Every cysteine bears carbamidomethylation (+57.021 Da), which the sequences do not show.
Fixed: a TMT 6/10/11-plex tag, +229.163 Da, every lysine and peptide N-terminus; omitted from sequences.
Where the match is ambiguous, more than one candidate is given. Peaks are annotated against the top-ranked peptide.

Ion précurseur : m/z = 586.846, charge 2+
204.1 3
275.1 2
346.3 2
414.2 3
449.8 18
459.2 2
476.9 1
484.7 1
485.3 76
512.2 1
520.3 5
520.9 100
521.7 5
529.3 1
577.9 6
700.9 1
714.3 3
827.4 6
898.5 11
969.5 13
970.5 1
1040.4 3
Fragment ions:
  204.1 y2+ +AN
  275.1 y3+ +A
  346.3 y4+ +A
  459.2 y5+ +L
  529.3 b3+ +SLV
  714.3 b5+ +AN
  827.4 b6+ +L
  898.5 b7+ +A
  969.5 b8+ +A
  577.9 p-H2O++
  970.5 b8+ iso1
Possible sequences: {"SLVANLAAAN": "fairly confident, 90%"}
Formula: C48[13C]4H90N13[15N]O16; Calculated monoisotopic mass: 1171.6764 Da; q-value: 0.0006; From protein: Adenosine kinase (Adk, P55264); Location: 149-158; Organism: Mus musculus; Cleavage: one end was not made by the enzyme; Order not shown by the fragments: S1-V3, A4-N5, A9-N10

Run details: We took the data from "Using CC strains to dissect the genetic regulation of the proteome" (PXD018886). Organism(s): Mus musculus. Liver lysed in urea/EPPS, reduced, alkylated, Lys-C/trypsin digested, TMT11plex labelled with pooled reference channel, basic pH reversed-phase fractionation (12 of 24 fractions), nanoLC on Accucore C18, Orbitrap Fusion Lumos SPS-MS3. The sample: material: liver; strain: Collaborative Cross inbred strains (mixed); mixed: 10 Collaborative Cross mice of both sexes plus pooled reference channel. The protein sample was treated with trypsin for digestion. Instrument and fragmentation method: Orbitrap Fusion Lumos, CID. Fragment tolerance: 0.5 m/z.